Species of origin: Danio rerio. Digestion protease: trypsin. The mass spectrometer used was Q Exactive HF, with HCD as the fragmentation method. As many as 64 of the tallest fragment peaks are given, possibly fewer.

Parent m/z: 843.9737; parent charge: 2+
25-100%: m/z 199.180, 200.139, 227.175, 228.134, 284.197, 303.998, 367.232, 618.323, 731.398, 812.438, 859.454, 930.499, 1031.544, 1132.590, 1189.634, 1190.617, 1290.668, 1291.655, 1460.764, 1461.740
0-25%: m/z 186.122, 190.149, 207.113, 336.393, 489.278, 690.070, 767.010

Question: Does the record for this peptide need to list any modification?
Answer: No reportable modification.

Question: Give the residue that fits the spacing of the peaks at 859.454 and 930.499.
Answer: The spacing of 71.045 matches alanine (A), whose residue mass is 71.037.

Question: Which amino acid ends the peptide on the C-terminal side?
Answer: R, arginine.

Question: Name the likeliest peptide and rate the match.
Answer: LIGLTGTTAQIEQVSR, 0.99

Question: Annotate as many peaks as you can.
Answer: 199.18 [a2]; 200.14 [int(QV-CO)]; 227.18 [b2]; 228.13 [int(QV)]; 284.20 [b3]; 489.28 [y4]; 618.32 [y5]; 731.40 [y6]; 859.45 [y7]; 930.50 [y8]; 1031.54 [y9]; 1132.59 [y10]; 1189.63 [y11]; 1290.67 [y12]; 1460.76 [y14]